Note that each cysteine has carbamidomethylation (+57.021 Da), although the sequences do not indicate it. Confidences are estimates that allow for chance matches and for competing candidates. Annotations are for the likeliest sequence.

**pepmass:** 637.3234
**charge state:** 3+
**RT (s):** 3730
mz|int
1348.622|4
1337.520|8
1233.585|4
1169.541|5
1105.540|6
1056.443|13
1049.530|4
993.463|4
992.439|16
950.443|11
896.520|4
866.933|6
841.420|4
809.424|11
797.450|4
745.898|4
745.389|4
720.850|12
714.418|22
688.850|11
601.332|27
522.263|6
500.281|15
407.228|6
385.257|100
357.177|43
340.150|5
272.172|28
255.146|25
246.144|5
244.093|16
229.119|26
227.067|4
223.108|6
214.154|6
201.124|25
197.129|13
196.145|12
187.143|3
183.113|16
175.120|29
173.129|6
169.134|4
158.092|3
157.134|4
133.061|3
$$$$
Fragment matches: y1-NH3 = 158.092; y1 = 175.120; a2 = 201.124; b2 = 229.119; internal DQ = 244.093; y2-NH3 = 255.146; y2 = 272.172; b3-NH3 = 340.150; b3 = 357.177; y3 = 385.257; y4 = 500.281; y5 = 601.332; y6 = 714.418; y12++ = 720.850; y7-CH4SO = 797.450; y14-CH4SO++ = 809.424; y14++ = 841.420; y8-CH4SO = 896.520; b8 = 950.443; b9 = 1049.530
Suggested sequence: LDQITVEEVM(+15.99)LTDIPR and a sodium ion in place of a proton (+21.982 Da), position not fixed by the fragments - probable
Protein match: Cyclic di-AMP receptor B (darB, O31698)
Residues: 81-96
Protein's organism: Bacillus subtilis
Precursor neutral mass: 1908.948 Da

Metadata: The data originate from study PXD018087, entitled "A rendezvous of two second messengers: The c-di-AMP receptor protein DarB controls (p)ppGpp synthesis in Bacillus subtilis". The sample originates from Bacillus subtilis subsp. subtilis str. 168. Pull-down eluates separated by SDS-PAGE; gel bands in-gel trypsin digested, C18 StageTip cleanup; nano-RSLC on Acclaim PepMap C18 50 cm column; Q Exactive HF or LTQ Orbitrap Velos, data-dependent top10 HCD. The sample: strain: 168; material: affinity pull-down eluate; extract: SDS-PAGE gel band, in-gel trypsin digest. The proteins were cleaved with trypsin. Fragmentation mode: HCD.